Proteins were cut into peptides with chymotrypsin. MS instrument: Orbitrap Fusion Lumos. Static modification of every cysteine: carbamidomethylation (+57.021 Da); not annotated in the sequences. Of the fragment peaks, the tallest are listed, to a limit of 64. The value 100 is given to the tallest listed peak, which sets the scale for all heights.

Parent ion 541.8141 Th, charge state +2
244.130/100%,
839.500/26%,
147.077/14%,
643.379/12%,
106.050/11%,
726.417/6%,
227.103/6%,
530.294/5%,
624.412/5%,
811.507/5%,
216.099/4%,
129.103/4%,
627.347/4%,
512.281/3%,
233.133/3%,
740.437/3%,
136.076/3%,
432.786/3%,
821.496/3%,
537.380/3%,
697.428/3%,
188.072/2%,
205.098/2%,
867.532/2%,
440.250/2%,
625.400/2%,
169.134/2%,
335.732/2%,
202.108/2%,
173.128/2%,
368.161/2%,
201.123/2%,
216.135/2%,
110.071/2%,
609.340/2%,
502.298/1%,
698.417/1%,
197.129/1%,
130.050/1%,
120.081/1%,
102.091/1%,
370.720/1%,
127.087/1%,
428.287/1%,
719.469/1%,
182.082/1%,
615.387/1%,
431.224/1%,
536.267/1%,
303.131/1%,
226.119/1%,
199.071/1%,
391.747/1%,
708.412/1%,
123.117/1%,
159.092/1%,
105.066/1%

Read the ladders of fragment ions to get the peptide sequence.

The neutral mass is 1081.614 Da for the 2+ precursor at m/z 541.8141.

y ions, from the C-terminus, starting at water plus a proton (19.018):
y1 147.077: +128.059 = Q
y2 244.130: +97.053 = P
y4 440.250: +196.120 = a gap that could be P + V
y? 867.532: +427.282 = a stretch that the mass alone does not identify
How far from the last y ion to MH+? 215.09 = a gap that could be N + T, or Q + S

b series from the N-terminal end, starting value H+ (1.007):
b2 216.099: +215.092 = a gap that could be N + T, or Q + S
b3 303.131: +87.032 = S
b4 431.224: +128.093 = K
b5 530.294: +99.070 = V
b6 643.379: +113.085 = L/I
b7 740.437: +97.058 = P
b8 839.500: +99.063 = V
Gap between the last b ion and the whole peptide (MH+, less water): 225.11 = a gap that could be P + Q

Combined: <215.092>SKVLPVPQ. These steps give only the mass of each gap. Read L as L or I.

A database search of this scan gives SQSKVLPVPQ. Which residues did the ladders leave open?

215.092 = SQ (calculated 215.091)
Total: 1081.613 Da calculated, 1081.614 Da from the precursor.

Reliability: 99%
Fragment ions: 130.05: y(1)-17 | 147.08: y(1) | 169.13: internal PV-28 | 197.13: internal PV | 199.07: b(2)-17 | 216.10: b(2) | 216.14: internal SK | 226.12: y(2)-18 | 227.10: y(2)-17 | 244.13: y(2) | 303.13: b(3) | 370.72: b(7)^2 | 428.29: internal SKVL | 431.22: b(4) | 440.25: y(4) | 502.30: a(5) | 512.28: b(5)-18 | 530.29: b(5) | 615.39: a(6) | 643.38: b(6) | 740.44: b(7) | 811.51: a(8) | 821.50: b(8)-18 | 839.50: b(8) | 867.53: y(8)